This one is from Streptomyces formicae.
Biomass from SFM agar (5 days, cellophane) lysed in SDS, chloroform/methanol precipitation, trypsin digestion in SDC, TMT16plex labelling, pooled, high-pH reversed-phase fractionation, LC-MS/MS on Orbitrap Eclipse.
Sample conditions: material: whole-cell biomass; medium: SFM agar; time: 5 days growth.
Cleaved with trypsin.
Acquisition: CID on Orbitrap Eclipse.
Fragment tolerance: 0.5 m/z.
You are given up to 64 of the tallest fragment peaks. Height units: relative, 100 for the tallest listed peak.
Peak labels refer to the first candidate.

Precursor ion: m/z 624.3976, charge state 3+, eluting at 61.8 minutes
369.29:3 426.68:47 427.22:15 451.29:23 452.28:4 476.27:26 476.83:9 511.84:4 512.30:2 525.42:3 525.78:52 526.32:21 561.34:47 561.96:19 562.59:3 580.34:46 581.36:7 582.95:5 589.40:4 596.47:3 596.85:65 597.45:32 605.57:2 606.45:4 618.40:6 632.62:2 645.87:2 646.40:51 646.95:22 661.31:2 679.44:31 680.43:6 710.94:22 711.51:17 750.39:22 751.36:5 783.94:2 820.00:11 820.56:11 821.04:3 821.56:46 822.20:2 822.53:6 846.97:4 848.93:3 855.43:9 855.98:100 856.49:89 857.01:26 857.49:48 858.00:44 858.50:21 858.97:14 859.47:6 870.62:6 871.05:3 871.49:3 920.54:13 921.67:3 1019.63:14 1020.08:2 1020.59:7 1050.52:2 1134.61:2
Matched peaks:
y1 +K(tmtpro): 451.29
y2 +E: 580.34
y3 +V: 679.44
y4 +A: 750.39
y5 +A: 821.56
y6 +V: 920.54
y7 +V: 1019.63
y8 +D: 1134.61
b1^2 +(tmtpro)-K(tmtpro): 369.29
b2^2 +D: 426.68
b3^2 +V: 476.27
b4 +V: 1050.52
b4^2: 525.78
b5^2 +A: 561.34
b6^2 +A: 596.85
b7^2 +V: 646.40
b8^2 +E: 710.94
y1+i: 452.28
y2+i: 581.36
y3+i: 680.43
y4+i: 751.36
y6+i: 921.67
Candidates, best first:
#1 (tmtpro)-K(tmtpro)DVVAAVEK(tmtpro) | high
Molecular formula: C66[13C]21H150N14[15N]6O23 | Monoisotopic mass: 1870.1709 Da | Precursor error: +0.0 ppm | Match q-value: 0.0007 | Measured neutral mass: 1870.171 Da | Cleavage: one end was not made by the enzyme